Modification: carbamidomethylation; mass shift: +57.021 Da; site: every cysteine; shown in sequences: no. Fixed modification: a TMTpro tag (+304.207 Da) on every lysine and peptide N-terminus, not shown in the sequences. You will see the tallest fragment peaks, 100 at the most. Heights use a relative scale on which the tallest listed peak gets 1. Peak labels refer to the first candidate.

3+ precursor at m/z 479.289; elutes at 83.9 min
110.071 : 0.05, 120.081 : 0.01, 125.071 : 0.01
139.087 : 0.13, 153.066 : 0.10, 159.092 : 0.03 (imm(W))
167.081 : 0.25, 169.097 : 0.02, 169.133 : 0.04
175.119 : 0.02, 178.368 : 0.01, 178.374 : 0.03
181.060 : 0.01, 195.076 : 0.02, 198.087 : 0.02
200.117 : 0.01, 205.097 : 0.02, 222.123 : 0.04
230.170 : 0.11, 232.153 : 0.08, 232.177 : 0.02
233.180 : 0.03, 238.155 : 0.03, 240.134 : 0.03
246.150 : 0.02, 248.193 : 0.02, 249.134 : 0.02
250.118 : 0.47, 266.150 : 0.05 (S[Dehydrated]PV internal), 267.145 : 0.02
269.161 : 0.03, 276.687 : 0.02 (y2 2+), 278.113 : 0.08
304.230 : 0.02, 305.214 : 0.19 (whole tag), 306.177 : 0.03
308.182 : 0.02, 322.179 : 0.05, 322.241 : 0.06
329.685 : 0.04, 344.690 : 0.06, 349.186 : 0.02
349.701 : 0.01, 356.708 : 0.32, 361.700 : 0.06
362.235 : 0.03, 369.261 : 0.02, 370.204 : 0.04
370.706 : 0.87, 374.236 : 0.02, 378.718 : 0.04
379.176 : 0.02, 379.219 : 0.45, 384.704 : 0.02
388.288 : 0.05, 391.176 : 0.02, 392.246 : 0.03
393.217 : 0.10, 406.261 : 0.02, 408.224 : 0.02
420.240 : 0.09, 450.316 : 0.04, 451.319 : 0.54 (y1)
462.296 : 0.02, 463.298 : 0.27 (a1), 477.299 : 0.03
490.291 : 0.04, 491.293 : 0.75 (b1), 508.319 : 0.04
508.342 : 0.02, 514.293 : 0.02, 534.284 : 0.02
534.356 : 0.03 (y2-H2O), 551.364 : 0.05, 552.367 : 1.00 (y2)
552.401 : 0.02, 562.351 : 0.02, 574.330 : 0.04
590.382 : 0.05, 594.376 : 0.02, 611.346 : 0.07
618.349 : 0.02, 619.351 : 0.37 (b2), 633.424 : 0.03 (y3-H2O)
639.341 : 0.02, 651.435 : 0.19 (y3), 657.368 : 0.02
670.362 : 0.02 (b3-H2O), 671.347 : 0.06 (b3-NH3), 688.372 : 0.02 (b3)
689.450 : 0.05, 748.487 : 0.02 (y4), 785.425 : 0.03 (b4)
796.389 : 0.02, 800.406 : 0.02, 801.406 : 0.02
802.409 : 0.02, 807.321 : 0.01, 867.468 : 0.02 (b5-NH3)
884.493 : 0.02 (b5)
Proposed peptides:
- WQS[Dehydrated]PVTK, high, 90%
Modifications: dehydration on S3 | Molecular formula: C55[13C]14H108N12[15N]4O16 | Backbone bonds with an ion: 6 of 6 | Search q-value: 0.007 | Protein match: Serine/arginine repetitive matrix protein 1 (Srrm1, Q52KI8) | Protein positions: 548-554 | Taxon: Mus musculus | Stretches of unproven order: none

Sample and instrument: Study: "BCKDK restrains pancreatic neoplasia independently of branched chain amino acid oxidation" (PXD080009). The analysed material came from Mus musculus. Sample details: material: pancreas tissue; extract: phosphopeptide enrichment (Fe-NTA). Cleaved with trypsin. These are HCD spectra acquired on Orbitrap Fusion Lumos.